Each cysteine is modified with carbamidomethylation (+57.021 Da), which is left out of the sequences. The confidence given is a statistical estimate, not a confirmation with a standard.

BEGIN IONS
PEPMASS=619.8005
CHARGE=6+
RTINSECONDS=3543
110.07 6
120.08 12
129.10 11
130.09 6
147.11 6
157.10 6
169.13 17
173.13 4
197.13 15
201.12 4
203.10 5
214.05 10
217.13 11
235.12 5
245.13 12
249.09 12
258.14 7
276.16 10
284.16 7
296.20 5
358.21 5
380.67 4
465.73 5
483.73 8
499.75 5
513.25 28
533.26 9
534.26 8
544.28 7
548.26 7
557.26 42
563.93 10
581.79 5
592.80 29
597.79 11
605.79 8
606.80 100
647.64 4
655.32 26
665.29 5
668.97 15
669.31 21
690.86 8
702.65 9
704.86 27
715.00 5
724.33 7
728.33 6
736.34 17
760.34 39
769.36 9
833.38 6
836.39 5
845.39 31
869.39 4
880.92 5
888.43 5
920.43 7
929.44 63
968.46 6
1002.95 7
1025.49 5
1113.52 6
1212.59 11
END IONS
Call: FPLGEKPGGDDVPVVTTM[Oxidation]PAPHSVEDHKPEEEEK (prob. 99%)
PTMs: oxidation on M18
Calculated monoisotopic mass: 3712.7567 Da
Error: +0.7 ppm
Explained intensity: 83%
Bonds covered: 21 of 33
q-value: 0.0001
Neutral mass: 3712.759 Da
Identified fragments: immonium H = 110.07, immonium F = 120.08, y1-H2O+ = 129.10, y1-NH3+ = 130.09, y1+ = 147.11, internal VP-CO = 169.13, internal VT-CO = 173.13, internal VP = 197.13, internal VT = 201.12, y3++ = 203.10, a2+ = 217.13, internal PH = 235.12, b2+ = 245.13, internal TM[Oxidation] = 249.09, y2-H2O+ = 258.14, y2+ = 276.16, internal VPV = 296.20, b3+ = 358.21, y6++ = 380.67, b10++ = 499.75, y8++ = 513.25, b5+ = 544.28, b11-H2O++ = 548.26, b11++ = 557.26, y14+++ = 563.93, b12-H2O++ = 597.79, b12++ = 606.80, b13++ = 655.32, internal PHSVED = 665.29, y17+++ = 668.97, y17+++ iso1 = 669.31, y18+++ = 702.65, b14++ = 704.86, y12++ = 728.33, y19+++ = 736.34, y6+ = 760.34, y20+++ = 769.36, y14-H2O++ = 836.39, y14++ = 845.39, y15++ = 880.92, y7+ = 888.43, y16++ = 929.44, y17++ = 1002.95, y8+ = 1025.49, b11+ = 1113.52, b12+ = 1212.59

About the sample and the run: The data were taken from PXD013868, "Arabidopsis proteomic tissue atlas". Sample organism: Arabidopsis thaliana. Experimental condition: strain: Columbia-0; genotype: wild type. The sample was digested using trypsin. MS instrument: Q Exactive HF | fragmentation: HCD.